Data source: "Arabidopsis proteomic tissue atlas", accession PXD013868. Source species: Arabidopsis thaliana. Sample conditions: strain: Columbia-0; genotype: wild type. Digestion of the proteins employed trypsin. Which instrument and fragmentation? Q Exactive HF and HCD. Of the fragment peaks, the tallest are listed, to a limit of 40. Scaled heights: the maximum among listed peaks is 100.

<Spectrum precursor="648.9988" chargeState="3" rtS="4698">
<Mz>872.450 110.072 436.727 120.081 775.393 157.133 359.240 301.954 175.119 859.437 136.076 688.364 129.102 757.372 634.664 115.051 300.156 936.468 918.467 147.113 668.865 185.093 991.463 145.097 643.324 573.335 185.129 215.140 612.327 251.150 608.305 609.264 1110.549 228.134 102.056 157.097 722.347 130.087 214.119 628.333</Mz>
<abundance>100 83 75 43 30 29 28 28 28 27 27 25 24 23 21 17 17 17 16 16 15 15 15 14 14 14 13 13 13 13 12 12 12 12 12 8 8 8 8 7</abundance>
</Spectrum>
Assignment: [Carbamyl]-ALDEHLITHPSDVDALR
Posterior probability: 0.80
Not ruled out: other (confidence 0.20)
Precursor neutral mass: 1943.975 Da
Peaks accounted for: y8+ 872.450, H immonium 110.072, y8++ 436.727, y7+ 775.393, int AL-CO 157.133, y3+ 359.240, y1+ 175.119, y15++ 859.437, y6+ 688.364, b1+ 115.051, int DAL 300.156, b8-H2O+ 918.467, y12++ 668.865, int PS 185.093, precursor-NH3+++ 643.324, y5+ 573.335, int AL 185.129, int IT 215.140, y11++ 612.327, int HL 251.150, b5+ 609.264, y10+ 1110.549, b2+ 228.134, E immonium 102.056, int PS-CO 157.097, b6+ 722.347